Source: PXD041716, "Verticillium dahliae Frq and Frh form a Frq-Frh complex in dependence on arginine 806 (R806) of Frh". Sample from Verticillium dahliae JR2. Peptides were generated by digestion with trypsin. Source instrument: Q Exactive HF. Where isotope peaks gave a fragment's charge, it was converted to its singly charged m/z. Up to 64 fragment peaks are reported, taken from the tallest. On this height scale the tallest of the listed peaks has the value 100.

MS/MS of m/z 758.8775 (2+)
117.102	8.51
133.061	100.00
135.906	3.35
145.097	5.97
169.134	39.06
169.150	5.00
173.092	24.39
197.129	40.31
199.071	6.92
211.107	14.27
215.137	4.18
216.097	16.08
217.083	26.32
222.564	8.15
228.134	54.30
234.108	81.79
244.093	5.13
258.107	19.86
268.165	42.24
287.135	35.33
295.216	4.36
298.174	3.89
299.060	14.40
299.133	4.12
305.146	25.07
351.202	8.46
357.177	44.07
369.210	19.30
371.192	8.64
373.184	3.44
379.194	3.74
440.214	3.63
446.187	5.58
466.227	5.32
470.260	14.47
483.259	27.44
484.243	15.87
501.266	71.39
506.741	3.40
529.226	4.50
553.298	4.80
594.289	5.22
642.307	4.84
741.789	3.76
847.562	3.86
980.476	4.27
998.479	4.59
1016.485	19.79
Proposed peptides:
- VQELTTGSAEPVATN (99%)
Modified residues: none | Calculated monoisotopic mass: 1515.7417 Da | Mass error: -0.8 ppm | Bonds covered: 7 of 14 | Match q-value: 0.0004 | Observed mass: 1515.740 Da | Residues the ladder does not order: V1-Q2, T5-E10, P11-V12
Peak identities: 133.061 (y(1)), 145.097 (internal AT-CO), 169.134 (internal PV-CO), 173.092 (internal AT), 197.129 (internal PV), 211.107 (b(2)-NH3), 215.137 (internal LT), 216.097 (y(2)-H2O), 217.083 (y(2)-NH3), 228.134 (b(2)), 234.108 (y(2)), 258.107 (internal QE), 268.165 (internal PVA), 287.135 (y(3)-H2O), 305.146 (y(3)), 357.177 (b(3)), 369.210 (internal PVAT), 371.192 (internal QEL), 470.260 (b(4)), 483.259 (y(5)-H2O), 484.243 (y(5)-NH3), 501.266 (y(5)), 553.298 (b(5)-H2O), 998.479 (b(10)-H2O), 1016.485 (b(10))